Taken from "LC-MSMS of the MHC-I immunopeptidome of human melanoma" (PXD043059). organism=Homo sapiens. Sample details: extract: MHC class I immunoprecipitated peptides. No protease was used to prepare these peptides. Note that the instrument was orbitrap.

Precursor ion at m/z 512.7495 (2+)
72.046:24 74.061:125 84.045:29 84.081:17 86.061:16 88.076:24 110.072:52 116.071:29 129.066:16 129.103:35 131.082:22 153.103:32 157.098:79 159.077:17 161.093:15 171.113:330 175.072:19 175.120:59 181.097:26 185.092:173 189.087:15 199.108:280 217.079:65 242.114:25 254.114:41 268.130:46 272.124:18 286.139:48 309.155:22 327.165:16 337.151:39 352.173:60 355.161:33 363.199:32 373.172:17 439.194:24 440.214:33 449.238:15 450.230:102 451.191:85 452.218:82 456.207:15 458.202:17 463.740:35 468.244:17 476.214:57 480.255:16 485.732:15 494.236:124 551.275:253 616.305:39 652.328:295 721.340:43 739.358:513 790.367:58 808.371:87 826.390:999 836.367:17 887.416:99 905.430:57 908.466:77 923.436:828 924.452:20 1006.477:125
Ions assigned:
a1	74.061
internal PS-CO	157.098
internal ST-CO	161.093
a2	171.113
internal SS	175.072
y1	175.120
b2-H2O	181.097
internal PS	185.092
internal ST	189.087
b2	199.108
internal PSS-H2O	254.114
b3-H2O	268.130
internal PSS	272.124
b3	286.139
b4-H2O	355.161
y3	363.199
b4	373.172
y4	450.230
b5-H2O	456.207
y5	551.275
y6	652.328
y7-H2O	721.340
y7	739.358
y8-H2O	808.371
y8	826.390
y9-H2O	905.430
y9	923.436
Peptide matches:
#1 TPSSTTSSTR, near certain, 99%
Calculated mass: 1023.4833 Da
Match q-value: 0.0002
Precursor neutral mass: 1023.484 Da
Order not shown by the fragments: S8-T9